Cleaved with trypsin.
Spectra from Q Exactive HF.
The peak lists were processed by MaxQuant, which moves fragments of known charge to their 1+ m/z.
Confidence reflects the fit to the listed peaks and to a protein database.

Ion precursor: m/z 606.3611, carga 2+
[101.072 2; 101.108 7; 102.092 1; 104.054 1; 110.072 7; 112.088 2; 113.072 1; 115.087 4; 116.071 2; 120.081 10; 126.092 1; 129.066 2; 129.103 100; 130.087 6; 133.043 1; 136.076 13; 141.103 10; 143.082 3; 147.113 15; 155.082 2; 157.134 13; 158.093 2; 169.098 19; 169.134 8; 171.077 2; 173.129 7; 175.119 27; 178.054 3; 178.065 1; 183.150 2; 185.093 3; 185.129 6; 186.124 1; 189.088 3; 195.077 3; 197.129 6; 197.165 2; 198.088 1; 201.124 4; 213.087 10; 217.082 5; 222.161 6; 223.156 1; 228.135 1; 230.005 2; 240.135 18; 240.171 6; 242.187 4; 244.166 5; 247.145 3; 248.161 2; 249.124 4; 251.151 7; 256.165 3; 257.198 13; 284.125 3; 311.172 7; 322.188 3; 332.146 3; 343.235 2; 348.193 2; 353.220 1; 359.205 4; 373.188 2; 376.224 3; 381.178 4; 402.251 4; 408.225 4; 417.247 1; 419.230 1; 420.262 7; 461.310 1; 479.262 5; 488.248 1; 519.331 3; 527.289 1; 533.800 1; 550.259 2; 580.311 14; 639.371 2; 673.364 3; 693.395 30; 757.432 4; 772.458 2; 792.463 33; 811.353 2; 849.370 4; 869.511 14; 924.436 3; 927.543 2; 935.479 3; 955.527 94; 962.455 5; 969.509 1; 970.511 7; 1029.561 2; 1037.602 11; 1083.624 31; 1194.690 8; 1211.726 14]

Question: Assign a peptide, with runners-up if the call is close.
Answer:
1. KKYVIYIER (prob. 0.99)

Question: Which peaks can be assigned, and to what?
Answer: a1 (101.108); R-NH3 immonium (112.088); Y immonium (136.076); y1-NH3 (158.093); y1 (175.119); b2-NH3 (240.171); b2 (257.198); internal-YVI (376.224); b3-H2O (402.251); y3 (417.247); b3 (420.262); b4 (519.331); y8-NH3 2+ (533.800); y4 (580.311); y5 (693.395); y6 (792.463); y7 (955.527); b8 (1037.602); y8 (1083.624); parent (1211.726)

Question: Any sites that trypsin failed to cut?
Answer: 2, located after K1 and K2.

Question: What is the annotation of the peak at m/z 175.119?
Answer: The identity of the m/z 175.119 peak is y1: the last residue (R), charge 1+.

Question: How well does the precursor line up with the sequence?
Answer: The error is +0.2 ppm, given a calculated m/z of 606.3610.

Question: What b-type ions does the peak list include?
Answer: b2, b3, b4 and b8.